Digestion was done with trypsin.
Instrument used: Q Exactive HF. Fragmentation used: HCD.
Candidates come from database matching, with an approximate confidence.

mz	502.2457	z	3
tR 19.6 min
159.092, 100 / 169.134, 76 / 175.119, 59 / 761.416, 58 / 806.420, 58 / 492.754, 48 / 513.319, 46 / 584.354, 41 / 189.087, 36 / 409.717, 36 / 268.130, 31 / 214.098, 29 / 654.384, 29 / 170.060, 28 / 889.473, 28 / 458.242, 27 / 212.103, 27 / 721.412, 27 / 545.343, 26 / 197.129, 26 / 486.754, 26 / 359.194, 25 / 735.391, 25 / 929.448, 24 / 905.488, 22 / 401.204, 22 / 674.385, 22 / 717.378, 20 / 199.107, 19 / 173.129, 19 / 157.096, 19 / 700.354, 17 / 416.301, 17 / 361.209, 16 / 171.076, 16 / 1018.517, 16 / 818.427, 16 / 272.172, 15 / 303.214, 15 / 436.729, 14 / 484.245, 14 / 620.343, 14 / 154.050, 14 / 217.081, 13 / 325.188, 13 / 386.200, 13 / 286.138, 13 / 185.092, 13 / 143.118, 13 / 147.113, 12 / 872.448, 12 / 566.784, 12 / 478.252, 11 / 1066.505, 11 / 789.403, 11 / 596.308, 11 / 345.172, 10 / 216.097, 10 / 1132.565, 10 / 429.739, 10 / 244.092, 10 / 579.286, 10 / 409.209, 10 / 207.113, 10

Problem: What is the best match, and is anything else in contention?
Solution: WWNEQSEEIKR (confidence 0.99)

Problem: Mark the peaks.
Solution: 159.09 -> W immonium | 175.12 -> y1 | 761.42 -> y6 | 889.47 -> y7 | 545.34 -> y4 | 674.39 -> y5 | 416.30 -> y3 | 1018.52 -> y8 | 303.21 -> y2 | 436.73 -> y7-NH3++ | 872.45 -> y7-NH3 | 566.78 -> y9++ | 345.17 -> a2 | 1132.57 -> y9